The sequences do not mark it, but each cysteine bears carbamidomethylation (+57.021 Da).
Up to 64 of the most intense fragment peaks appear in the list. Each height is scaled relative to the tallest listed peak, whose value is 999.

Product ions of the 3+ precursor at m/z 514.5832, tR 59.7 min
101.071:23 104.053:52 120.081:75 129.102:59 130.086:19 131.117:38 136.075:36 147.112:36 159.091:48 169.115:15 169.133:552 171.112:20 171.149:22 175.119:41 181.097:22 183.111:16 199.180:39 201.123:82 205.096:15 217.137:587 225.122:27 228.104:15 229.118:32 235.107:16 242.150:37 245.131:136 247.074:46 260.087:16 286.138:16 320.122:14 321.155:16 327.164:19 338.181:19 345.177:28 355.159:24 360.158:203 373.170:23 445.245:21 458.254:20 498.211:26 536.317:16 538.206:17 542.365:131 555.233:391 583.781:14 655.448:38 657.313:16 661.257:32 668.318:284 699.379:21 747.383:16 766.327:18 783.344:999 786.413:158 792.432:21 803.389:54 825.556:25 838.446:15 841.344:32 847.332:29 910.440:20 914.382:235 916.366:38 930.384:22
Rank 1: LDFGAQYTHQFSK (fairly confident)
Chemical formula: C71H100N18O21; Monoisotopic mass: 1540.7310 Da; Intensity explained: 8%; Measured neutral mass: 1540.728 Da
Ion assignments:
m/z 201.123: a2
m/z 120.081: Imm-F
m/z 129.102: y1-H2O
m/z 136.075: Imm-Y
m/z 147.112: y1
m/z 229.118: b2
m/z 101.071: Imm-Q
m/z 910.440: y7
m/z 130.086: y1-NH3
m/z 747.383: y6
m/z 657.313: y11 2+
m/z 583.781: y10 2+
Apparently also in the isolation window: LMDIGCYR (2+), giving y1 175.119, b2 245.131, y2 338.181, b3 360.158, y3 498.211, y4 555.233, y5 668.318, y6 783.344, y7 914.382

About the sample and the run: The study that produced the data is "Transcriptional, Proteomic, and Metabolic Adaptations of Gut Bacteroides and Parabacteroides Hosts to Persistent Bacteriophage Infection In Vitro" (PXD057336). The enzyme used for digestion was trypsin. Instrument = Orbitrap Exploris 480; fragmentation = HCD.